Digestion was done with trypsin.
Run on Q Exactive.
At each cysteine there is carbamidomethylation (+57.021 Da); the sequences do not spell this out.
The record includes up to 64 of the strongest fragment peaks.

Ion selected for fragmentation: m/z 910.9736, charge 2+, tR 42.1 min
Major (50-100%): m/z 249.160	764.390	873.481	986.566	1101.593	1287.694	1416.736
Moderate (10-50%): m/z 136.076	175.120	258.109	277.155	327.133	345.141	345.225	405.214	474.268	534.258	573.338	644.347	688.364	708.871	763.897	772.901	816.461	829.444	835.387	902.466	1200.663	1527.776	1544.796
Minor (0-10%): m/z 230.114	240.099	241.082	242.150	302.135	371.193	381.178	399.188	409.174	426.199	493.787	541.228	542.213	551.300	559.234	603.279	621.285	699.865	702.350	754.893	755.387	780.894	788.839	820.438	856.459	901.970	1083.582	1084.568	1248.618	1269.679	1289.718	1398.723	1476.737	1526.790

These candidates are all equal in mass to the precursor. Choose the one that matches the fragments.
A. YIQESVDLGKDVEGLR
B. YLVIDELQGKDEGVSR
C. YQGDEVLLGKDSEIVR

The answer is A.

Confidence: 99%
Identified fragments: 873.481 y8 | 1101.593 y10 | 1287.694 y12 | 986.566 y9 | 249.160 a2 | 1416.736 y13 | 764.390 y14-NH3²⁺ | 573.338 y5 | 1200.663 y11 | 772.901 y14²⁺ | 763.897 y14-H2O²⁺ | 405.214 b3 | 136.076 immonium Y | 688.364 y6 | 258.109 internal QE | 345.225 y3 | 1544.796 y14 | 277.155 b2 | 1527.776 y14-NH3 | 829.444 y15²⁺ | 816.461 y7 | 175.120 y1 | 644.347 y12²⁺ | 708.871 y13²⁺ | 534.258 b4 | 835.387 b7 | 902.466 precursor-NH3²⁺ | 345.141 internal QES | 474.268 y4 | 327.133 internal QES-H2O | 1398.723 y13-H2O | 242.150 internal IQ | 621.285 b5 | 603.279 b5-H2O | 699.865 y13-H2O²⁺ | 1248.618 b11 | 551.300 y10²⁺ | 901.970 precursor-H2O²⁺ | 230.114 internal QE-CO | 1526.790 y14-H2O | 493.787 y9²⁺ | 702.350 b6-H2O | 1269.679 y12-H2O | 1084.568 y10-NH3 | 240.099 internal QE-H2O | 302.135 internal SVD | 856.459 y8-NH3 | 371.193 internal IQE | 820.438 y15-H2O²⁺ | 1476.737 b13 | 1083.582 y10-H2O